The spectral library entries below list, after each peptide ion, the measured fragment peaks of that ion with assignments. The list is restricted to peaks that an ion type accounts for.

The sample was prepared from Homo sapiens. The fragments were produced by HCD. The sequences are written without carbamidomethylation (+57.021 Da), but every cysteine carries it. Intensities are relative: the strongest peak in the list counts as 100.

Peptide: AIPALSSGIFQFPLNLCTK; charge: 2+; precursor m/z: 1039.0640
141.102, 24 <PA-CO internal> / 157.133, 13 <a2> / 169.097, 58 <PA internal> / 248.161, 7 <y2> / 254.186, 7 <a3> / 276.135, 8 <FQ internal>
282.181, 54 <b3> / 325.187, 22 <PLN internal> / 353.218, 23 <b4> / 369.213, 19 <PALS internal> / 408.191, 31 <y3> / 438.270, 12 <PLNL internal>
513.266, 11 <PALSSG internal> / 521.275, 24 <y4> / 635.317, 20 <y5> / 697.383, 9 <b8> / 828.429, 9 <y7-NH3> / 845.454, 100 <y7>
992.522, 45 <y8> / 1120.580, 10 <y9> / 1267.649, 32 <y10> / 1437.754, 14 <y12> / 1524.792, 12 <y13> / 1611.823, 18 <y14>
How sure: strong

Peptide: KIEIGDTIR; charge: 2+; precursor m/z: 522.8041
175.118, 20 <y1> / 197.128, 2 <TI-H2O internal> / 214.190, 2 <a2> / 215.138, 5 <TI internal> / 224.176, 9 <b2-H2O> / 225.159, 6 <b2-NH3>
242.185, 7 <b2> / 243.133, 5 <IE internal> / 288.202, 6 <y2> / 353.219, 6 <b3-H2O> / 354.202, 6 <b3-NH3> / 371.230, 5 <b3>
372.223, 2 <y3-NH3> / 389.249, 36 <y3> / 514.289, 5 <parent-NH3 2+> / 561.297, 37 <y5> / 674.380, 42 <y6> / 785.412, 21 <y7-H2O>
803.423, 100 <y7> / 916.505, 50 <y8>
How sure: very strong

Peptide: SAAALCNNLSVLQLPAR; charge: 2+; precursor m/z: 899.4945
175.119, 5 <y1> / 343.208, 91 <y3> / 456.292, 36 <y4> / 584.349, 34 <y5> / 697.437, 47 <y6> / 883.537, 83 <y8>
996.623, 29 <y9> / 1110.668, 32 <y10> / 1224.707, 100 <y11>
How sure: strong